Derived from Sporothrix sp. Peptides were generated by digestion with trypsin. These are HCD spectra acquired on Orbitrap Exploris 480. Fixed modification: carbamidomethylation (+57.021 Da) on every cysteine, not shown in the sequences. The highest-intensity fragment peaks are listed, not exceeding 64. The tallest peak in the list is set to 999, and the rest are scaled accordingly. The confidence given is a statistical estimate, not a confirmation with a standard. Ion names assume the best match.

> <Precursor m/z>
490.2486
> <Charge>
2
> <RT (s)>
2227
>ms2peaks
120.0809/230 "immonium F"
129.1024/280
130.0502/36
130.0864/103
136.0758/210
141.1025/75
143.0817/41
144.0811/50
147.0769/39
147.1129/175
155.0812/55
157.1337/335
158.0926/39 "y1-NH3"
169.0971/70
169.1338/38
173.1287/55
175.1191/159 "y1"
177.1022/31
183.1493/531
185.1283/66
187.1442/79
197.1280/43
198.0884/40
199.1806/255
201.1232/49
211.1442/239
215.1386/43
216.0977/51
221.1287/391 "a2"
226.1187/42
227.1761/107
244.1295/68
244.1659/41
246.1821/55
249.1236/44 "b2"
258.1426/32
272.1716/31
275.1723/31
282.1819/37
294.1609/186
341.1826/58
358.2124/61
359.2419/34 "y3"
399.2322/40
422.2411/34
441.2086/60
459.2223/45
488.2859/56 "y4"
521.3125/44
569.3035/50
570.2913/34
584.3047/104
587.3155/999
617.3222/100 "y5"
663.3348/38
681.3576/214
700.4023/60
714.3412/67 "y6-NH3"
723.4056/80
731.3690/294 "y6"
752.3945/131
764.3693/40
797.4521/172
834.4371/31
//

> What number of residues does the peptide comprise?
8 amino acid residues.

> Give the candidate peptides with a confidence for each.
TFNEEALR 99%

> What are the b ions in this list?
b2.